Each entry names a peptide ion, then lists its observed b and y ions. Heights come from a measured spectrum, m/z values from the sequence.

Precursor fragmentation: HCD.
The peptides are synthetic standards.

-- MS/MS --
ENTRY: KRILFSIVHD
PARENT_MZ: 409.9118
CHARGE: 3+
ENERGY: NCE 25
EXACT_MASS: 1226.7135
m/z,I(rel) (%),Annotation
134.045,55,y1
242.132,10,y4^2
256.189,15,b4^2
271.104,45,y2
285.648,15,y5^2
329.724,35,b5^2
359.182,15,y6^2
370.172,45,y3
373.240,10,b6^2
429.782,10,b7^2
479.316,15,b8^2
483.256,30,y4
511.371,15,b4
547.845,10,b9^2
550.317,10,y9^2
570.288,100,y5
658.440,5,b5
717.357,25,y6

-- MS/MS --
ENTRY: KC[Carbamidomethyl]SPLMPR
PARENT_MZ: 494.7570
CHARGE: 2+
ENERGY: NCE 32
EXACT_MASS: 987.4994
m/z,I(rel) (%),Annotation
175.119,10,y1
272.172,12,y2
289.133,15,b2
307.178,6,y5^2
376.165,5,b3
403.212,6,y3
516.296,5,y4
613.349,60,y5
700.381,93,y6
717.342,2,b6
814.395,3,b7
860.412,100,y7

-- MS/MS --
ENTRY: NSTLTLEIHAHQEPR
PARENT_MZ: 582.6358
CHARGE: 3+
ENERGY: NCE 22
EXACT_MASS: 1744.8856
m/z,I(rel) (%),Annotation
202.082,22,b2
272.172,7,y2
303.130,5,b3
416.214,3,b4
437.718,2,y7^2
494.260,8,y8^2
558.781,13,y9^2
615.323,22,y10^2
665.847,80,y11^2
722.389,68,y12^2
737.868,5,b13^2
772.913,100,y13^2
816.429,12,y14^2
874.428,2,y7

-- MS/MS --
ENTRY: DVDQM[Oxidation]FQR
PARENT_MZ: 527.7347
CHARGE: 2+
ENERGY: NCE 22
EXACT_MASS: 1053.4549
m/z,I(rel) (%),Annotation
175.119,22,y1
215.103,57,b2
303.178,13,y2
330.130,13,b3
363.174,8,y5^2
420.687,71,y6^2
450.246,21,y3
458.188,6,b4
470.221,6,y7^2
597.281,25,y4
605.224,9,b5
725.340,21,y5
752.292,4,b6
840.367,100,y6
880.351,5,b7

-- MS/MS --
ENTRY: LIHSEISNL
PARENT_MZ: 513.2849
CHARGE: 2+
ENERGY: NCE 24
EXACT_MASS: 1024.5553
m/z,I(rel) (%),Annotation
132.102,72,y1
246.145,51,y2
333.177,15,y3
347.200,8,b6^2
364.234,13,b3
390.716,13,b7^2
580.309,51,b5
693.393,100,b6
780.425,64,b7
894.468,95,b8